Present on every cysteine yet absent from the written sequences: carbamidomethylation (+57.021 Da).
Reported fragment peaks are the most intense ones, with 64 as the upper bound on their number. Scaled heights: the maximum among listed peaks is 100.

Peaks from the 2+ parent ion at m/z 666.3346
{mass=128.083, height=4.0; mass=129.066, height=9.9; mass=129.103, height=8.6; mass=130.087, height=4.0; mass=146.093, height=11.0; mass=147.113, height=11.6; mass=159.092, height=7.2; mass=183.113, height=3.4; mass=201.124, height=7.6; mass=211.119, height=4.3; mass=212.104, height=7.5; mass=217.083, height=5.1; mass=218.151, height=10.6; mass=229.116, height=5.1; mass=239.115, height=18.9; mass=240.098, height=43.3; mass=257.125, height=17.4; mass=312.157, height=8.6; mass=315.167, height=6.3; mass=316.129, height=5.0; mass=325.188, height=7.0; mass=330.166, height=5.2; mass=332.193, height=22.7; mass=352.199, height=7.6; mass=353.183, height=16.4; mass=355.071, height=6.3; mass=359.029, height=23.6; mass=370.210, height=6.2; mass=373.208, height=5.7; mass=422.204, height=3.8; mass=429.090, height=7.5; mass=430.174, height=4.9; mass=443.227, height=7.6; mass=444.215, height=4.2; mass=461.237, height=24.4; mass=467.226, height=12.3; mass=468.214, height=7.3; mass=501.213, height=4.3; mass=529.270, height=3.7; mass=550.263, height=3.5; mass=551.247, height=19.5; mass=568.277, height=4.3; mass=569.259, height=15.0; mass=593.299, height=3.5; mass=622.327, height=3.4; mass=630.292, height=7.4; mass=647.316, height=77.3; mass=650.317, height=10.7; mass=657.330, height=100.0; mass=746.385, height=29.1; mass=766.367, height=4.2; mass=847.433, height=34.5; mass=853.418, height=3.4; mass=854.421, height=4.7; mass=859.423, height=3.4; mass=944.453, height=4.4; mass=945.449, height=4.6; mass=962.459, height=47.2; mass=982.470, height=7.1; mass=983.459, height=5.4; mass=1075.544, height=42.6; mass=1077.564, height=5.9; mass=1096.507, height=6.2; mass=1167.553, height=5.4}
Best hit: QQLDTVWENAK
Posterior probability: 99%
Mods: none; Precursor mass error: +2.2 ppm; Intensity explained: 81%; Bonds covered: 9 of 10
Peak labels:
147.113  y1
218.151  y2
332.193  y3
461.237  y4
647.316  y5
746.385  y6
847.433  y7
962.459  y8
1075.544  y9
257.125  b2
370.210  b3
129.103  y1-H2O
130.087  y1-NH3
201.124  y2-NH3
315.167  y3-NH3
443.227  y4-H2O
444.215  y4-NH3
630.292  y5-NH3
944.453  y8-H2O
529.270  y9-H2O++
593.299  y10-H2O++
239.115  b2-H2O
240.098  b2-NH3
352.199  b3-H2O
353.183  b3-NH3
467.226  b4-H2O
468.214  b4-NH3
568.277  b5-H2O
569.259  b5-NH3
853.418  b7-H2O
982.470  b8-H2O
1096.507  b9-H2O
1167.553  b10-H2O
657.330  prec-H2O++
217.083  internal DT
312.157  internal LDT-H2O
316.129  internal WE
330.166  internal LDT
430.174  internal WEN
501.213  internal WENA
159.092  immonium W
945.449  y8-H2O iso1

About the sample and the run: The material is from Homo sapiens. MS2 fragmentation method: HCD.